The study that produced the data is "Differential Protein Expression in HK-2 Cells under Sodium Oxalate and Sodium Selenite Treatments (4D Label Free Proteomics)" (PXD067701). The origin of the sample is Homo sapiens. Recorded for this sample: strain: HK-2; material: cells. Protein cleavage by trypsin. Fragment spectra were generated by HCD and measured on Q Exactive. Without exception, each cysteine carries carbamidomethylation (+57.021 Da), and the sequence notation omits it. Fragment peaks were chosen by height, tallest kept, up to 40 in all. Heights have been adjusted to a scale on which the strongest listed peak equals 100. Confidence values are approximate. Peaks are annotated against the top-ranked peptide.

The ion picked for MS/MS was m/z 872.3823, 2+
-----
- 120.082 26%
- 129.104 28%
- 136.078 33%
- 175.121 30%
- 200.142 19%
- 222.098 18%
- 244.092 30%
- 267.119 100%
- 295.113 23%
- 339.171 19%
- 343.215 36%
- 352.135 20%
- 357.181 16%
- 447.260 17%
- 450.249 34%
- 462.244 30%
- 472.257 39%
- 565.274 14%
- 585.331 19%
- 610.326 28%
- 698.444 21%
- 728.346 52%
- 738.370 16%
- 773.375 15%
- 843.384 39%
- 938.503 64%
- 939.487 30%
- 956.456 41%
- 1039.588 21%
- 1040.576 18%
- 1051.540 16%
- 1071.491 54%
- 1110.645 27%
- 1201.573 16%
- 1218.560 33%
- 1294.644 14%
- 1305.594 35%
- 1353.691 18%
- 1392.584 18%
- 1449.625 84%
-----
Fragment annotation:
175.121: y1
450.249: y3
565.274: y4
728.346: y5
843.384: y6
956.456: y7
1071.491: y8
1218.560: y9
1305.594: y10
1392.584: y11
1449.625: y12
295.113: b2
352.135: b3
267.119: a2
120.082: F immonium
136.078: Y immonium
Best match: MYGSSFDLDYDFQR
Estimated probability: 0.99
Next best: none
Elemental formula: C78H106N18O26S
Share of listed intensity explained: 53%
Cleavages seen: 11 of 13
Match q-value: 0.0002
Protein match: Isoform C1 of Heterogeneous nuclear ribonucleoproteins C1/C2 (HNRNPC, P07910-2)
Location: 104-117
Observed mass: 1742.750 Da
Peptide ends: one end was not made by the enzyme